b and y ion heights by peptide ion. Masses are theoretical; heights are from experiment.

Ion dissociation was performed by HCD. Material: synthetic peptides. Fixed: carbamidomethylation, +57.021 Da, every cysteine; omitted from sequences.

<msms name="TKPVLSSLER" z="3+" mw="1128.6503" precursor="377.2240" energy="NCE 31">
<mz_array>175.119 209.126 230.150 252.642 270.181 304.162 313.697 417.246 426.271 450.761 504.278 539.355 591.310 626.387 704.394</mz_array>
<intensity_array>9999 3195 1312 135 461 3237 203 3759 1804 291 5156 430 8608 60 958</intensity_array>
<annotation>"y1" "y3(2+)" "b2" "y4(2+)" "b5(2+)" "y2" "b6(2+)" "y3" "b4" "y8(2+)" "y4" "b5" "y5" "b6" "y6"</annotation>
</msms>

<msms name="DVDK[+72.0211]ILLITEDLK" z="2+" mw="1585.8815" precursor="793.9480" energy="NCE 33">
<mz_array>147.113 215.103 260.197 330.130 375.224 504.266 530.246 542.318 605.314 643.330 718.398 756.414 831.482 869.498 944.566 1057.650 1257.766 1372.793</mz_array>
<intensity_array>1805 3132 3105 1686 1935 1549 4877 983 5947 2358 4580 948 5883 345 9999 4868 879 881</intensity_array>
<annotation>"y1" "b2" "y2" "b3" "y3" "y4" "b4" "b9(2+)" "y5" "b5" "y6" "b6" "y7" "b7" "y8" "y9" "y10" "y11"</annotation>
</msms>

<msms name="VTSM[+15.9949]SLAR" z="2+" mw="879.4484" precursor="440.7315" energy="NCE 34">
<mz_array>175.119 201.123 246.156 340.673 359.240 391.197 446.272 680.340 706.344 781.387</mz_array>
<intensity_array>5756 912 1039 4052 1274 596 9999 1297 267 863</intensity_array>
<annotation>"y1" "b2" "y2" "y6(2+)" "y3" "y7(2+)" "y4" "y6" "b7" "y7"</annotation>
</msms>

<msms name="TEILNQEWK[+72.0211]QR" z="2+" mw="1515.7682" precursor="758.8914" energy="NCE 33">
<mz_array>175.119 231.098 303.178 344.182 457.266 503.294 571.309 689.373 818.416 828.410 946.474 1014.489 1060.517 1173.601 1286.685</mz_array>
<intensity_array>3598 9999 1365 3574 253 2278 209 4089 3654 124 3689 548 7914 6005 2002</intensity_array>
<annotation>"y1" "b2" "y2" "b3" "b4" "y3" "b5" "y4" "y5" "b7" "y6" "b8" "y7" "y8" "y9"</annotation>
</msms>

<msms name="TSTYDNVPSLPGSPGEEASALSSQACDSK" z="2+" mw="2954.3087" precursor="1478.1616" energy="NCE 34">
<mz_array>234.145 509.202 568.225 580.240 781.336 882.362</mz_array>
<intensity_array>7660 4843 6113 7831 9999 5092</intensity_array>
<annotation>"y2" "y4" "b5" "y5" "b7" "y8"</annotation>
</msms>

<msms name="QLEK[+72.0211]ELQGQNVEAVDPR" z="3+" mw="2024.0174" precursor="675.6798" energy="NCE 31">
<mz_array>175.119 242.150 272.172 387.199 393.211 407.221 471.251 486.267 499.761 514.262 557.304 563.791 571.309 620.812 663.344 670.346 686.347 700.351 770.386 785.415 813.435 877.434 899.458 941.494 998.515 1027.517 1084.538 1126.574 1212.597</mz_array>
<intensity_array>2226 334 9999 417 29 914 164 305 87 171 929 109 442 340 167 549 1267 594 38 574 310 68 538 225 138 102 104 35 82</intensity_array>
<annotation>"y1" "b2" "y2" "y3" "y7(2+)" "b6(2+)" "b7(2+)" "y4" "b8(2+)" "y9(2+)" "y5" "b9(2+)" "b4" "b10(2+)" "y12(2+)" "b11(2+)" "y6" "b5" "b13(2+)" "y7" "b6" "b15(2+)" "y8" "b7" "b8" "y9" "y10" "b9" "y11"</annotation>
</msms>

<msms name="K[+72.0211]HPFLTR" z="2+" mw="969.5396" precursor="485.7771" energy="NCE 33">
<mz_array>175.119 317.190 338.182 385.719 536.319 633.372 770.431</mz_array>
<intensity_array>1241 237 6035 600 718 9999 343</intensity_array>
<annotation>"y1" "y5(2+)" "b2" "y6(2+)" "y4" "y5" "y6"</annotation>
</msms>